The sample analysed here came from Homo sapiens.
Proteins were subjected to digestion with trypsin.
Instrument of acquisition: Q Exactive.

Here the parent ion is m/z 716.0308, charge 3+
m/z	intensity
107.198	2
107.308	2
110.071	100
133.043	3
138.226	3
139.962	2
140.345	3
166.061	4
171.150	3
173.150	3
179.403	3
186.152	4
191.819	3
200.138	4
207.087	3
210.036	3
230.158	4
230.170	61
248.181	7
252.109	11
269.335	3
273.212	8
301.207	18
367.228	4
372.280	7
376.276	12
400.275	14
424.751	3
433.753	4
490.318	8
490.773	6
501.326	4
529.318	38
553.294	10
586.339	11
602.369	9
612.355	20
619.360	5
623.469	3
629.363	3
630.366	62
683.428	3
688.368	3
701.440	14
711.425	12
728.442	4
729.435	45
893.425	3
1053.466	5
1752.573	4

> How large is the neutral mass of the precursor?
2145.071 Da = 3 × (m/z − 1.00728).

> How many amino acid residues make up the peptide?
Residues: 14.

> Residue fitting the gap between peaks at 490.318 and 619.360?
The difference is 129.042, which corresponds to glutamate (E), residue mass 129.043.

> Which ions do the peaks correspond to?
{"y1 +K[+229.1629]": 376.276, "y2 +N": 490.318, "y3 +E": 619.360, "y6 +C[+57.0215]C[+57.0215]N": 1053.466, "b1 +[+229.1629]-A": 301.207, "b2 +V": 400.275, "b3 +E": 529.318, "b4 +T": 630.366, "b5 +V": 729.435, "b6^2+ +H": 433.753, "b7^2+ +N": 490.773, "b4-H2O": 612.355, "b5-H2O": 711.425, "a1": 273.212, "a2": 372.280, "a3": 501.326, "a4": 602.369, "a5": 701.440, "internal-HN": 252.109, "imm(H)": 110.071, "imm(C(cam))": 133.043, "whole tag": 230.170}

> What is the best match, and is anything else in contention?
[+229.1629]-AVETVHNLC[+57.0215]C[+57.0215]NENK[+229.1629] (99%)

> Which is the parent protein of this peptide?
Negative elongation factor C/D (NELFCD, Q8IXH7), residues 389 to 402.

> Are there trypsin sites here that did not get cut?
No missed cleavages.